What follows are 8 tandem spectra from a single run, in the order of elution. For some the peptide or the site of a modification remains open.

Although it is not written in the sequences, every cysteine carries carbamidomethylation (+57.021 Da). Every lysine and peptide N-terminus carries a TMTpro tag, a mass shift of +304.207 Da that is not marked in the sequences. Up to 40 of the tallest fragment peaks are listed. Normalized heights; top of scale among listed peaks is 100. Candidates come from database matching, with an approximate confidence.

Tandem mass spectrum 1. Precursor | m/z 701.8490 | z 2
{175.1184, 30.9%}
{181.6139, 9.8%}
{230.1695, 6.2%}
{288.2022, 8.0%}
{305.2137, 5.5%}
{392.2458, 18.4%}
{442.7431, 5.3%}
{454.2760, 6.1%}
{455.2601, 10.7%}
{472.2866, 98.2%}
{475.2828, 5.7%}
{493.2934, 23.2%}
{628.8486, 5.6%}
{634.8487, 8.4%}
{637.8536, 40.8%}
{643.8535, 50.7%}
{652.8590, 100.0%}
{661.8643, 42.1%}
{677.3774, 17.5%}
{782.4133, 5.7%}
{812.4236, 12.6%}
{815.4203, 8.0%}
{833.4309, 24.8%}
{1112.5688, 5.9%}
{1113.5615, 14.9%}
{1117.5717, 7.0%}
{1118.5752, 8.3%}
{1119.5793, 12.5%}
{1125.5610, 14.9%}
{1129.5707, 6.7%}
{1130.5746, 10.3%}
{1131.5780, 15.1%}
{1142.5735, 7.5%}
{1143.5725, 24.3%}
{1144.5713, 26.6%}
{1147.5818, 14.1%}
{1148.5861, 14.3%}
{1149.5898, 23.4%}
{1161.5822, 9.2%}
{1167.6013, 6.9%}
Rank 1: STPSSS[Phospho]PSLR (very likely, 90%); STPSS[Phospho]SPSLR (long shot, 5%)
The peaks do not settle the modification site.
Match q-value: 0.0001; Observed mass: 1401.683 Da
Annotated peaks (best match):
- 175.1184: y1
- 288.2022: y2
- 305.2137: tag ion
- 392.2458: b1
- 454.2760: y4-H2O
- 455.2601: y4-NH3
- 472.2866: y4
- 475.2828: b2-H2O
- 493.2934: b2
- 652.8590: prec-H3PO4++
- 677.3774: b4
- 812.4236: y8-H3PO4
- 833.4309: b6-H3PO4

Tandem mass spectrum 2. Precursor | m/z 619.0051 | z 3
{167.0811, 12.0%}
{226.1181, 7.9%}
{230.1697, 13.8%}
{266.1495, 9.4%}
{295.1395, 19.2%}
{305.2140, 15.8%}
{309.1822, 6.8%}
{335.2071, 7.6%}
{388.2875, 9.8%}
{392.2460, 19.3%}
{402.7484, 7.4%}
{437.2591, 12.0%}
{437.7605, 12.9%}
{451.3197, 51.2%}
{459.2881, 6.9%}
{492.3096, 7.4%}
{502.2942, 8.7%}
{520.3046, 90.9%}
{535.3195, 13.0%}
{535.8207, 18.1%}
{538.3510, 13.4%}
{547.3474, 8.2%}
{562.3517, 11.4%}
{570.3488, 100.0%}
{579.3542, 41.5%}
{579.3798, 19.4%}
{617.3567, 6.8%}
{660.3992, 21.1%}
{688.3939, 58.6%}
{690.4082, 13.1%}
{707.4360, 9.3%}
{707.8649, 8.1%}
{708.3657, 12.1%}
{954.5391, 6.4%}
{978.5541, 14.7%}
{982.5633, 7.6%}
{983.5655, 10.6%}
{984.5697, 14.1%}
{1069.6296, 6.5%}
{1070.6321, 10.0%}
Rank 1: SQPAPVS[Phospho]PQQK (near certain, 99%)
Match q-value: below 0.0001; Observed mass: 1853.993 Da
Annotated peaks:
- 226.1181: int. QP
- 266.1495: int. PAP
- 305.2140: tag ion
- 392.2460: b1
- 402.7484: y4++
- 437.2591: y5-H3PO4++
- 437.7605: y5-H3PO4++ 13C
- 451.3197: y1
- 492.3096: a2
- 502.2942: b2-H2O
- 520.3046: b2
- 535.3195: y7-H3PO4++
- 562.3517: y2-NH3
- 579.3798: y2
- 617.3567: b3
- 660.3992: a4
- 688.3939: b4
- 690.4082: y3-NH3
- 707.4360: y3
- 1069.6296: y7-H3PO4

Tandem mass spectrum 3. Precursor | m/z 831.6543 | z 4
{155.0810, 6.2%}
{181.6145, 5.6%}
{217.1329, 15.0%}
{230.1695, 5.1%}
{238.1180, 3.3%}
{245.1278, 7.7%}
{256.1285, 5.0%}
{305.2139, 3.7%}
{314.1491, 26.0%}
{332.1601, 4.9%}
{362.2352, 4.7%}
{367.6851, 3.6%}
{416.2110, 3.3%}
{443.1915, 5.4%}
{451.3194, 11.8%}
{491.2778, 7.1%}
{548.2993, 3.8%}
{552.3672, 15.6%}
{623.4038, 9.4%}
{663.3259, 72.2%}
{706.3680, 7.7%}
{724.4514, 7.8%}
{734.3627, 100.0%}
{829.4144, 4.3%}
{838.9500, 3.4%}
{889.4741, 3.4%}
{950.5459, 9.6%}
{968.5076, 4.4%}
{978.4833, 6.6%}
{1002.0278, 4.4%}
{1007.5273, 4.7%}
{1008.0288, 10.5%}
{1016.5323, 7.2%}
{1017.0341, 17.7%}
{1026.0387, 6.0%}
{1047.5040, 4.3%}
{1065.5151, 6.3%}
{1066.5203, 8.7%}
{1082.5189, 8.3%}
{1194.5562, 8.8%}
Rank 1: GEGDAPFSEPGTTSTQRPSS[Phospho]PETATK (toss-up, 50%); GEGDAPFSEPGTTS[Phospho]TQRPSSPETATK (long shot, 15%); GEGDAPFSEPGTTSTQRPS[Phospho]SPETATK (long shot, 10%); GEGDAPFSEPGTT[Phospho]STQRPSSPETATK (long shot, 5%)
The peaks do not settle the modification site.
Observed mass: 3322.588 Da
Annotated peaks (best match):
- 155.0810: int. PG
- 217.1329: int. PF-CO
- 238.1180: int. PGT-H2O
- 245.1278: int. PF
- 256.1285: int. PGT
- 305.2139: tag ion
- 314.1491: int. PFS-H2O
- 332.1601: int. PFS
- 362.2352: b1
- 451.3194: y1
- 491.2778: b2
- 548.2993: b3
- 552.3672: y2
- 623.4038: y3
- 663.3259: b4
- 706.3680: a5
- 724.4514: y4
- 734.3627: b5
- 950.5459: y6
- 978.4833: b7
- 1016.5323: y17-H3PO4++
- 1047.5040: b8-H2O
- 1065.5151: b8
- 1194.5562: b9

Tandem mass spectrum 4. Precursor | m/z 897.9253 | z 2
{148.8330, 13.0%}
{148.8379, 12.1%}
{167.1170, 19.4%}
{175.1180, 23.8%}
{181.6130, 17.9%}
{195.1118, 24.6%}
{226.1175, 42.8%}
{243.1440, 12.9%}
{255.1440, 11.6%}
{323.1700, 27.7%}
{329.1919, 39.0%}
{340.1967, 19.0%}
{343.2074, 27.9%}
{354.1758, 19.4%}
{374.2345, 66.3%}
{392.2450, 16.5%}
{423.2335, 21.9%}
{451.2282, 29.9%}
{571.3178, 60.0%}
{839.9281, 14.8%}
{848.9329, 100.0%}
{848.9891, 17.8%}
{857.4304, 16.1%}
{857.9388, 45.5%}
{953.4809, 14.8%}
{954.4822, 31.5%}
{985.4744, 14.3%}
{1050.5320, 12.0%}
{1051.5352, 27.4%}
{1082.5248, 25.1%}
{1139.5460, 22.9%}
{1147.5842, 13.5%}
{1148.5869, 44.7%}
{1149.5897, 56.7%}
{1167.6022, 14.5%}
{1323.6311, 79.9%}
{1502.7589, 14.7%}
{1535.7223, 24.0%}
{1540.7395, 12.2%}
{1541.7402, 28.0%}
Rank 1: S[Phospho]PSGPPAMDLEGPR (very likely, 95%)
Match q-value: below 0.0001; Observed mass: 1793.836 Da
Annotated peaks:
- 175.1180: y1
- 255.1440: y2-NH3
- 323.1700: int. GPPA
- 329.1919: y3
- 571.3178: y5
- 848.9329: prec-H3PO4++
- 985.4744: y9
- 1082.5248: y10
- 1139.5460: y11
- 1323.6311: y13

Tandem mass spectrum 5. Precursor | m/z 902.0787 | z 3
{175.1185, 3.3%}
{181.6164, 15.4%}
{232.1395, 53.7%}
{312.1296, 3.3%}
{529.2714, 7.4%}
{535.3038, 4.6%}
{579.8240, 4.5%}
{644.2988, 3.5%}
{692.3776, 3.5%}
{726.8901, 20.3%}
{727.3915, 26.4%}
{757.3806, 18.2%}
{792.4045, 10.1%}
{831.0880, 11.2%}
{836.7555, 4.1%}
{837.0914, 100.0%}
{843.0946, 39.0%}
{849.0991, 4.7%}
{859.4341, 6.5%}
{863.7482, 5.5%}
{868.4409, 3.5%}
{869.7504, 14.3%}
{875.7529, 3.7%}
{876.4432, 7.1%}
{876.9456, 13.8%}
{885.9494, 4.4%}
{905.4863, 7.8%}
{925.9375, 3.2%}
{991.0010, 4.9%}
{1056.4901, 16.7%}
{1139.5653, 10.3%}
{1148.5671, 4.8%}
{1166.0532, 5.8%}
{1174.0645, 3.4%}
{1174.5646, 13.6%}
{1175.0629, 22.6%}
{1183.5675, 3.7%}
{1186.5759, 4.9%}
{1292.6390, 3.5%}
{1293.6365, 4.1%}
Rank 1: TEQELPRPQS[Phospho]PSDLDS[Phospho]LDGR (near certain, 99%)
Observed mass: 2703.214 Da
Annotated peaks:
- 175.1185: y1
- 232.1395: y2
- 529.2714: y5-H3PO4
- 535.3038: b2
- 579.8240: b7++
- 644.2988: y6-H3PO4
- 692.3776: b9++
- 726.8901: b10-H3PO4++
- 727.3915: b10-H3PO4++ 13C
- 757.3806: y7-H3PO4
- 792.4045: b4
- 876.4432: b13-H3PO4++
- 876.9456: b13-H3PO4++ 13C
- 905.4863: b5
- 1056.4901: y10-H3PO4

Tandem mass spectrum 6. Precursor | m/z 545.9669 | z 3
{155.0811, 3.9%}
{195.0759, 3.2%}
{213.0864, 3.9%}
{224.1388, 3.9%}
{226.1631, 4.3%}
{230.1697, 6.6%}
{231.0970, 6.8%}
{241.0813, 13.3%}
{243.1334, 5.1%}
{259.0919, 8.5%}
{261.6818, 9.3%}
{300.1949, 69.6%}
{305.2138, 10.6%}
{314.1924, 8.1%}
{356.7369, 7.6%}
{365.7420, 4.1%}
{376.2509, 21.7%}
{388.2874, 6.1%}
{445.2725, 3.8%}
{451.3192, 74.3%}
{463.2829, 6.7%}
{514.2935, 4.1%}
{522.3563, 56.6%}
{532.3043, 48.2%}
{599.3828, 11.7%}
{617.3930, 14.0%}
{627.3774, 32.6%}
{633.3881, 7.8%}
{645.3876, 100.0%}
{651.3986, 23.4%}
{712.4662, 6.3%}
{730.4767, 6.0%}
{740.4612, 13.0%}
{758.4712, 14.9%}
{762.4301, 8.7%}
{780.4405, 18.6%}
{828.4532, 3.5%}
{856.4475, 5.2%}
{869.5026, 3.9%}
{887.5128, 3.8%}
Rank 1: ASS[Phospho]LIEEAK (near certain, 98%)
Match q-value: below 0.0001; Observed mass: 1634.879 Da
Annotated peaks:
- 226.1631: y1++
- 231.0970: int. EE-CO
- 241.0813: int. EE-H2O
- 243.1334: int. IE
- 259.0919: int. EE
- 261.6818: y2++
- 305.2138: tag ion
- 376.2509: b1
- 445.2725: b2-H2O
- 451.3192: y1
- 463.2829: b2
- 522.3563: y2
- 532.3043: b3-H3PO4
- 633.3881: y3-H2O
- 645.3876: b4-H3PO4
- 651.3986: y3
- 758.4712: b5-H3PO4
- 762.4301: y4-H2O
- 780.4405: y4
- 828.4532: a5
- 856.4475: b5
- 887.5128: b6-H3PO4

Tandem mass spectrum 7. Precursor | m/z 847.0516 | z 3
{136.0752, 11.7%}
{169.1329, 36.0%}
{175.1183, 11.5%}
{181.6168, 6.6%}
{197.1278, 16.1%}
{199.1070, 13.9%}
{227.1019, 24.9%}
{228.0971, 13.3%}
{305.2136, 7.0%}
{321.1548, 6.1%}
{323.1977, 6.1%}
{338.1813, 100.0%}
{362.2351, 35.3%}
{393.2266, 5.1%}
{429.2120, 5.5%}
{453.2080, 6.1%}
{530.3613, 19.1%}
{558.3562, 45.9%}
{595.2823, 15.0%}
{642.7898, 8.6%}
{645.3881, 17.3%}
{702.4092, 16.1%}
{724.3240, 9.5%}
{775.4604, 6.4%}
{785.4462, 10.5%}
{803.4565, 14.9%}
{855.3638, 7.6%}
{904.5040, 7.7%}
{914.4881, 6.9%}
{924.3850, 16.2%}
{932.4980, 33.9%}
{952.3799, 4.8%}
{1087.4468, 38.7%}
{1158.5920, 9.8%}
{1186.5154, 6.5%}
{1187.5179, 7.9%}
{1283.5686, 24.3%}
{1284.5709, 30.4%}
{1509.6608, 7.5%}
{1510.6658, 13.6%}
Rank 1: GPVSGTEPEPVYS[Phospho]MEAADYR (near certain, 99%)
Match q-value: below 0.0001; Observed mass: 2538.133 Da
Annotated peaks:
- 136.0752: imm Y
- 169.1329: int. PV-CO
- 175.1183: y1
- 197.1278: int. PV
- 199.1070: int. EP-CO
- 227.1019: int. EP
- 305.2136: tag ion
- 321.1548: y2-NH3
- 338.1813: y2
- 362.2351: b1
- 453.2080: y3
- 530.3613: a3
- 558.3562: b3
- 595.2823: y5
- 645.3881: b4
- 702.4092: b5
- 724.3240: y6
- 775.4604: a6
- 785.4462: b6-H2O
- 803.4565: b6
- 855.3638: y7
- 904.5040: a7
- 914.4881: b7-H2O
- 924.3850: y8-H3PO4
- 932.4980: b7
- 1087.4468: y9-H3PO4
- 1158.5920: b9
- 1186.5154: y10-H3PO4
- 1187.5179: y10-H3PO4 13C
- 1283.5686: y11-H3PO4
- 1284.5709: y11-H3PO4 13C
- 1509.6608: y13-H3PO4
- 1510.6658: y13-H3PO4 13C

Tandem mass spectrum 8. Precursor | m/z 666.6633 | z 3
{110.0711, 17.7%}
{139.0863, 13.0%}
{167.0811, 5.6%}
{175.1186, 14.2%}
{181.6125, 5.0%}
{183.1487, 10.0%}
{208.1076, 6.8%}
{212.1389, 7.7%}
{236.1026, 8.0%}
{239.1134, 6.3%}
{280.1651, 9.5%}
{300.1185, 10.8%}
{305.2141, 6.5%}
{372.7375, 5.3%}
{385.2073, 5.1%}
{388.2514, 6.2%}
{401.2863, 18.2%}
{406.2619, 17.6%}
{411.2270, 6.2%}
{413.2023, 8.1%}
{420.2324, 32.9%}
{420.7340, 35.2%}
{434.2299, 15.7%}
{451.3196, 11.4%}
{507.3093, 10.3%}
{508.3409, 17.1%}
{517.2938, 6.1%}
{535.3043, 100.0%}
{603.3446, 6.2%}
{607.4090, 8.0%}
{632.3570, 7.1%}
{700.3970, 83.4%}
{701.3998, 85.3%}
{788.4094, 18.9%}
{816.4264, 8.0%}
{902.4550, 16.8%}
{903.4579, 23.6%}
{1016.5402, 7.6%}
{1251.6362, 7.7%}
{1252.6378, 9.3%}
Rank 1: TEPSS[Phospho]PLSDPSDIIR (likely, 75%); TEPS[Phospho]SPLSDPSDIIR (long shot, 25%)
The peaks do not settle the modification site.
Observed mass: 1996.968 Da
Annotated peaks (best match):
- 175.1186: y1
- 300.1185: int. SDP
- 305.2141: tag ion
- 401.2863: y3
- 406.2619: b1
- 413.2023: int. PLSD
- 507.3093: a2
- 517.2938: b2-H2O
- 535.3043: b2
- 603.3446: y5
- 632.3570: b3
- 700.3970: y6
- 788.4094: b5-H3PO4
- 902.4550: y8

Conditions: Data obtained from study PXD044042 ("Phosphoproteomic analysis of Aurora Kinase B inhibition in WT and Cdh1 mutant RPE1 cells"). Species sampled: Homo sapiens. Conditions of this sample: strain: RPE1; material: cells; tmt mix: wild type and Cdh1 mutant, barasertib and untreated. Proteins were cut into peptides with trypsin. Instrument: Orbitrap Eclipse; fragmentation: HCD.